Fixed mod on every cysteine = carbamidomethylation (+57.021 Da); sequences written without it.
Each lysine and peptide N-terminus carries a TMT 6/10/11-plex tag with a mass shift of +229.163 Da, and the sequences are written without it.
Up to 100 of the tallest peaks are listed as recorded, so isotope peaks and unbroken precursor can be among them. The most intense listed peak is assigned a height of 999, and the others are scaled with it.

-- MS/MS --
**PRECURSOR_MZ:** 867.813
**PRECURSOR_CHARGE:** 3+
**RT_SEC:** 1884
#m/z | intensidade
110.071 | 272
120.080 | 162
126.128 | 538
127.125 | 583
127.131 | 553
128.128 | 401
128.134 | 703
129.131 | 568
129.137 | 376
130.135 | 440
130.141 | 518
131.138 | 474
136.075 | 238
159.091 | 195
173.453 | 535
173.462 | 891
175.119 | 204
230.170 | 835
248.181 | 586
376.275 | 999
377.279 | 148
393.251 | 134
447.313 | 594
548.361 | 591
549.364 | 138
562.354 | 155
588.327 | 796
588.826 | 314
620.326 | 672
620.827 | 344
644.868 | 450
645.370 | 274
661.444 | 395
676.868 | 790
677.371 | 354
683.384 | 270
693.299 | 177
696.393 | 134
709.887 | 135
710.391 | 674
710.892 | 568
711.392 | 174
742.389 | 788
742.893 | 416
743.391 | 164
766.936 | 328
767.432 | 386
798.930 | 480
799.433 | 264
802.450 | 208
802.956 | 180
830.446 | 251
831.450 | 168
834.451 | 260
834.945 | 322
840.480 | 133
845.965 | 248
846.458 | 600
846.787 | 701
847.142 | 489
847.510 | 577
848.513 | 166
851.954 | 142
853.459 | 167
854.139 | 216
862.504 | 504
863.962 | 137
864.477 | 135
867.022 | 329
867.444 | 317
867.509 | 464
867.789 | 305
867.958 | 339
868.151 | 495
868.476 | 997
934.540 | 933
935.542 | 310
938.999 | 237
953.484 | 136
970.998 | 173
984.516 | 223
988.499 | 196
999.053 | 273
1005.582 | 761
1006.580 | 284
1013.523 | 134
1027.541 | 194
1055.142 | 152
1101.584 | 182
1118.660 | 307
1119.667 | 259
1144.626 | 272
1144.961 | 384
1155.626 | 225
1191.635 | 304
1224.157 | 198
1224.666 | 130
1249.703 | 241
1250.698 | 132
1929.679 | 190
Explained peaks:
y1 +K 376.275
y2 +A 447.313
y3 +T 548.361
y4 +L 661.444
y6 +GE 847.510
y7 +S 934.540
y8 +A 1005.582
y9 +L 1118.660
y10 +M 1249.703
b6 2+ 620.326
b7 2+ +L 676.868
b8 2+ +M 742.389
b9 2+ +L 798.930
b10 2+ +A 834.451
b13 2+ +SGE 970.998
b14 2+ +L 1027.541
imm. F 120.080
intact tag 230.170
tag reporter 126.128
tag reporter 127.125
tag reporter 127.131
tag reporter 128.128
tag reporter 128.134
tag reporter 129.131
tag reporter 129.137
tag reporter 130.135
tag reporter 130.141
tag reporter 131.138
y1 M+1 377.279
y3 M+1 549.364
b6 2+ M+1 620.827
b7 2+ M+1 677.371
b8 2+ M+1 742.893
b8 2+ M+2 743.391
b9 2+ M+1 799.433
y6 M+1 848.513
y7 M+1 935.542
y8 M+1 1006.580
y9 M+1 1119.667
y10 M+1 1250.698
Potential peptides: {"M[Oxidation]KDFQDLMLASGELTAK": "99%"}
Modifications: oxidation on M1 | Monoisotopic mass: 2600.4162 Da | Matched intensity: 49% | Organism: Homo sapiens | Measured neutral mass: 2600.417 Da

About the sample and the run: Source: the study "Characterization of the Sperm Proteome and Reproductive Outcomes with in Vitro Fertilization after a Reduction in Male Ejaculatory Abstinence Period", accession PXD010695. Origin (species): Homo sapiens. Proteins were digested with trypsin. The instrument was Orbitrap Fusion, and the fragmentation method was HCD.